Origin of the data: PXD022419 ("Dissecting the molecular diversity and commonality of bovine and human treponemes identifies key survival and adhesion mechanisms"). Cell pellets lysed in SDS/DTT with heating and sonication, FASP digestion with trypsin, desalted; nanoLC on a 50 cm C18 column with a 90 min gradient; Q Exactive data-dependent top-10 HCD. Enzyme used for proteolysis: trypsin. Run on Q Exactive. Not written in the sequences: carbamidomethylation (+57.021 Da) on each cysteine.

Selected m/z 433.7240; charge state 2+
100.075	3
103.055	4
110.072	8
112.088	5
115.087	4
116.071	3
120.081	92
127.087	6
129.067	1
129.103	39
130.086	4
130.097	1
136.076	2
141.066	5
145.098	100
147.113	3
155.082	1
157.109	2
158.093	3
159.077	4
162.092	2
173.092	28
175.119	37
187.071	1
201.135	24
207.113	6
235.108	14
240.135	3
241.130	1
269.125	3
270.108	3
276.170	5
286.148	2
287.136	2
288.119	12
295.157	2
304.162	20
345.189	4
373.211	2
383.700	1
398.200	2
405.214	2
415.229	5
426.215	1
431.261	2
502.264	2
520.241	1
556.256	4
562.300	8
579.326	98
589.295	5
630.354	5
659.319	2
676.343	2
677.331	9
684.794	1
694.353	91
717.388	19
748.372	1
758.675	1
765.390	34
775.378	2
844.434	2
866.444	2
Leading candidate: TADFKER
Estimated confidence: firm, 99%
Mods: none | Molecular formula: C37H59N11O13 | Theoretical neutral mass: 865.4294 Da | Bonds covered: 5 of 6 | Stretches of unproven order: F4-K5
Labelled peaks:
a2: 145.098
y4: 579.326
imm F: 120.081
y5: 694.353
y1: 175.119
y6: 765.390
b2: 173.092
y2: 304.162
b3: 288.119
y5-NH3: 677.331
y4-NH3: 562.300
FK internal: 276.170
imm R-NH3: 112.088
y3-NH3: 415.229
AD-CO internal: 159.077
y1-NH3: 158.093
b3-H2O: 270.108
y5-H2O: 676.343
FKE internal: 405.214
parent: 866.444
y2-H2O: 286.148
y2-NH3: 287.136
y1-H2O: 157.109
AD internal: 187.071
DFKE internal: 520.241
b2-H2O: 155.082